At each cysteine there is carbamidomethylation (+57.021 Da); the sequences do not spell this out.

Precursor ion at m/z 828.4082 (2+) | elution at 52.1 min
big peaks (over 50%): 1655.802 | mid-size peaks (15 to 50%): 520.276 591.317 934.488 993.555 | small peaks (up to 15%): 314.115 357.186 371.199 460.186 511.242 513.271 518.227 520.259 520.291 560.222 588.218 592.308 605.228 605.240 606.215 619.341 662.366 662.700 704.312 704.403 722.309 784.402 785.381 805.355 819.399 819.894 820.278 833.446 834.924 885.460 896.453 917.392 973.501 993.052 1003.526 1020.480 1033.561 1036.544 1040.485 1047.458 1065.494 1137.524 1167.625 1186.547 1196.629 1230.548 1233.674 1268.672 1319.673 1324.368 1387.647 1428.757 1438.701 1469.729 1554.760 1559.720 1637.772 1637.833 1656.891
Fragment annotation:
y4: 520.28
y5: 591.32
y6: 704.40
y7: 833.45
y8: 934.49
y9: 1033.56
y10: 1196.63
y13: 1469.73
b4: 460.19
b6: 722.31
b9: 1065.49
b5-H2O: 605.24
b5-NH3: 606.22
b6-H2O: 704.31
b7-H2O: 805.36
precursor-H2O^2+: 819.40
precursor-NH3^2+: 819.89
precursor: 1655.80
Possible peptides:
* WN[Deamidated]GTYVTELAPFEK, probability 0.98
Molecular formula: C78H110N16O24; Theoretical neutral mass: 1654.7879 Da; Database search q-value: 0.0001; Protein match: Peptide methionine sulfoxide reductase MsrA (msrA, A0A3M7LF26); Measured neutral mass: 1654.802 Da; Residues whose order the peaks leave open: N2-T4, P11-K14

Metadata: Organism of origin: Chryseobacterium nematophagum. Sample conditions: material: culture supernatant (secreted proteins); time: overnight culture; extract: TCA precipitation. Protease for the digest: trypsin. Instrument = timsTOF HT.